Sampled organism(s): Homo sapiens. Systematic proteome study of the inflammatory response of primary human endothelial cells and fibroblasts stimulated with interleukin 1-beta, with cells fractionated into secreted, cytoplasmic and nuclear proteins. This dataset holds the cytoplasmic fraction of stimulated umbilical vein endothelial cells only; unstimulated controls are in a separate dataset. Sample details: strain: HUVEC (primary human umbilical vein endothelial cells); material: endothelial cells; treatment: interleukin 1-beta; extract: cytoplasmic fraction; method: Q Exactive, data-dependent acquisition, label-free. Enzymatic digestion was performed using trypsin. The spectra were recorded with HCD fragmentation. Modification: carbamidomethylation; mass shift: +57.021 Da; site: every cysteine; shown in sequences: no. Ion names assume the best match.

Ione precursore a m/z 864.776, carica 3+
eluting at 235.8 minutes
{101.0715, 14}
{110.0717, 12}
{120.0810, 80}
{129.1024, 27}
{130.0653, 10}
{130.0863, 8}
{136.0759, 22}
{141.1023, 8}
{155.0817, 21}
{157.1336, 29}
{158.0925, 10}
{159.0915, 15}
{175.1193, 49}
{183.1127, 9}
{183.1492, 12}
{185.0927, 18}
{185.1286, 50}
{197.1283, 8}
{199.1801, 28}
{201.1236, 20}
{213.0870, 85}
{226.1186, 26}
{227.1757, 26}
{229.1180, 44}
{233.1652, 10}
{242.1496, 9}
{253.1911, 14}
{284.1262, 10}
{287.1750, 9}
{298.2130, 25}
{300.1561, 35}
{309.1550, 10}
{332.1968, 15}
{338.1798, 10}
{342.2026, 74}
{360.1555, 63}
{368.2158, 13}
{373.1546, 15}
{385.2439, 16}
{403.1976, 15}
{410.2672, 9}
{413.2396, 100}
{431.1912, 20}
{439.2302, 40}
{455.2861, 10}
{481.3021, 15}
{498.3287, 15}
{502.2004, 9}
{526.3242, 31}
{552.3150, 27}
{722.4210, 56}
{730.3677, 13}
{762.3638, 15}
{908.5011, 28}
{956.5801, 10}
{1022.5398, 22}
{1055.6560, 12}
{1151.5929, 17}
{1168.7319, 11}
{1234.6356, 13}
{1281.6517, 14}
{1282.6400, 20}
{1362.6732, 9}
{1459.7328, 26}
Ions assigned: {"y(1)": 175.12, "y(2)": 338.18, "y(3)": 439.23, "y(4)": 552.32, "y(6)": 722.42, "y(7)": 908.50, "y(8)": 1022.54, "y(9)": 1151.59, "y(13)²⁺": 762.36, "b(2)": 229.12, "b(3)": 342.20, "b(4)": 455.29, "b(5)": 526.32, "y(1)-NH3": 158.09, "y(12)-CH4SO": 1362.67, "y(13)-CH4SO": 1459.73, "y(13)-CH4SO²⁺": 730.37, "a(2)": 201.12, "a(5)": 498.33, "internal APG": 226.12, "internal LIA": 298.21, "internal PDF": 360.16, "internal PGAM[Oxidation]": 373.15, "internal GLIT": 385.24, "internal DLIA": 413.24, "internal PDFA": 431.19, "internal PGAM[Oxidation]E": 502.20, "F immonium": 120.08, "Y immonium": 136.08, "W immonium": 159.09}
Peptide candidates:
* LDLIAIPDFAPGAM[Oxidation]ENWGLITYR - 0.99
Formula: C120H182N28O34S; Bond coverage: 13 of 22; Protein match: Endoplasmic reticulum aminopeptidase 2 (ERAP2, Q6P179); Location: 323-345; Species: Homo sapiens; Stretches of unproven order: L1-D2, I6-A10, P11-M14, G18-L19